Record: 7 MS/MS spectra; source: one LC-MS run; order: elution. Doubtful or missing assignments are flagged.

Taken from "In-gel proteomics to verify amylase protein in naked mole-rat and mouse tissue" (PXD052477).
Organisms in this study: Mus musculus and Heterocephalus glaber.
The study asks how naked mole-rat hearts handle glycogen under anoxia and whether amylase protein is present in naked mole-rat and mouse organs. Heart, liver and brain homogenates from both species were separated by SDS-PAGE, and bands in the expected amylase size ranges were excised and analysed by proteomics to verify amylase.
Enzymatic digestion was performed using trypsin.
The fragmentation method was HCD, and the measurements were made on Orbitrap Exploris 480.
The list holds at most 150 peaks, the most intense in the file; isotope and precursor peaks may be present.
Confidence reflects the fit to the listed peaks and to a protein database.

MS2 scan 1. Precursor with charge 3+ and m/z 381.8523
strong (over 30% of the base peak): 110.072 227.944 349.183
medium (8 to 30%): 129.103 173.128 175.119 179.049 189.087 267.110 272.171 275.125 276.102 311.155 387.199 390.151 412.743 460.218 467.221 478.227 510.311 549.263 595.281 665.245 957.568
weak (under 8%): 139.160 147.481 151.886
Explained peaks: imm H 110.07; a2 173.13; y1 175.12; y3 349.18; y4-H2O 460.22; b4 467.22; y4 478.23; y5 549.26; b5 595.28
Match: SIHEQAESSR (95%)
Calculated mass: 1142.5316 Da; Explained intensity: 36%; Bonds covered: 5 of 9; Observed mass: 1142.535 Da

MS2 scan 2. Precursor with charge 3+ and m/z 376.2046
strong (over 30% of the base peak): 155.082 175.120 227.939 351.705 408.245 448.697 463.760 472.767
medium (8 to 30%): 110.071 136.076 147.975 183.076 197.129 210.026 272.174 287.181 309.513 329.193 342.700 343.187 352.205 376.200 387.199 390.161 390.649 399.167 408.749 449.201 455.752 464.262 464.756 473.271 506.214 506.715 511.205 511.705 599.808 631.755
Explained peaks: a2 155.08; y1 175.12; b2 183.08; y4++ 287.18; y5-H2O++ 342.70; y5-NH3++ 343.19; y5++ 351.71; y5++ isotope 352.21; prec+++ 376.20; y6++ 408.25; y6++ isotope 408.75; y7-H2O++ 463.76; y7-H2O++ isotope 464.26; y7++ 472.77; y7++ isotope 473.27
Match: (pyro)-QAEIENKRR (90%)
Calculated mass: 1125.5891 Da; Explained intensity: 49%; Bonds covered: 5 of 8; Observed mass: 1125.592 Da

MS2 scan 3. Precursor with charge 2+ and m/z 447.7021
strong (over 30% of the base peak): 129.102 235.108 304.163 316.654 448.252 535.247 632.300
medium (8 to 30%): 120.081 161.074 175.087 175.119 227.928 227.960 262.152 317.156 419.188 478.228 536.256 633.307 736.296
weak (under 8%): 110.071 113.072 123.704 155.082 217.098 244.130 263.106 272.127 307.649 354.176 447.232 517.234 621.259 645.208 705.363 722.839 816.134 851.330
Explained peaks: imm F 120.08; int PG 155.08; y1 175.12; a2 235.11; y2 262.15; b2 263.11; y6-H2O++ 307.65; y6++ 316.65; y6++ isotope 317.16; y4 478.23; y5-H2O 517.23; y5 535.25; y6 632.30; y6 isotope 633.31
Match: DFPGSESR (90%)
Calculated mass: 893.3879 Da; Explained intensity: 60%; Bonds covered: 5 of 7; Taxon: Heterocephalus glaber; Observed mass: 893.390 Da

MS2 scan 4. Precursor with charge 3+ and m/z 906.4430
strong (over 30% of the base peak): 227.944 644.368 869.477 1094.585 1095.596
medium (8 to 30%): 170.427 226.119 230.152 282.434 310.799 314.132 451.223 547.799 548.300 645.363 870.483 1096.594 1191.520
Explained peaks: int PQ 226.12; int TK 230.15; y10++ 547.80; y6 644.37; y8 869.48; y8 isotope 870.48; y10 1094.59; y10 isotope 1095.60; y10 2nd isotope 1096.59; b11 1191.52
Match: VETKTESSEAETETTPQPQPLGTEK (60%)
Observed mass: 2716.307 Da

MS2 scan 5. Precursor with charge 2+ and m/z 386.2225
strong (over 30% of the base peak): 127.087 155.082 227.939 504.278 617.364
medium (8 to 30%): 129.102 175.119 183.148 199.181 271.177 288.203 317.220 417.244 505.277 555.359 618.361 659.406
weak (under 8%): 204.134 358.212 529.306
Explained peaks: a2 127.09; b2 155.08; y1 175.12; y2-NH3 271.18; y2 288.20; y3 417.24; y4 504.28; y4 isotope 505.28; y5 617.36; y5 isotope 618.36
Match: GPISELR (85%)
Calculated mass: 770.4287 Da; Explained intensity: 68%; Bonds covered: 5 of 6; Observed mass: 770.430 Da

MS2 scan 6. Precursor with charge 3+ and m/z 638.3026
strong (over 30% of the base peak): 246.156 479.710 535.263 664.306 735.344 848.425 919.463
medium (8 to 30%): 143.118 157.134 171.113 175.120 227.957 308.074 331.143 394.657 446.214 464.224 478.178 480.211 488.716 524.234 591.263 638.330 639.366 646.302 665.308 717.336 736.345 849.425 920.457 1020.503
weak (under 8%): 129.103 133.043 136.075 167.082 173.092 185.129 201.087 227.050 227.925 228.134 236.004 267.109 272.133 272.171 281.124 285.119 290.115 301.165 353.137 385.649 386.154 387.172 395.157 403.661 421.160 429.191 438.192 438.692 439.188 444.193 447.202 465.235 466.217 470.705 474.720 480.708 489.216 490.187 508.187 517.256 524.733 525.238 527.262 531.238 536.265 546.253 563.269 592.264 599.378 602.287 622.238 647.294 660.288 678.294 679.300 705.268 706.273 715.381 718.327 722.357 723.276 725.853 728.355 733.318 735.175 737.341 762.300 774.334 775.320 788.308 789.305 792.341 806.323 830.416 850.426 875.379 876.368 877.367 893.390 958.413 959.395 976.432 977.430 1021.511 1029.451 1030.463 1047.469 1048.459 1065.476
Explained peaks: no ion series assigned
Match: not identified
Observed mass: 1911.886 Da

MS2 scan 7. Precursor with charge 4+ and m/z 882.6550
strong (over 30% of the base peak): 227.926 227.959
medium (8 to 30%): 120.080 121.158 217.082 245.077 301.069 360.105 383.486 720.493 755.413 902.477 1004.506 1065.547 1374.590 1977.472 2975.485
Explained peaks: imm F 120.08; a2 217.08; b2 245.08; b3 360.11; y6 755.41; y7 902.48; y8 1065.55; b12 1374.59
Match: DEDAENLGHFVM(ox)FPANGNIDLM(ox)YFPYYGKK (60%)
Observed mass: 3526.591 Da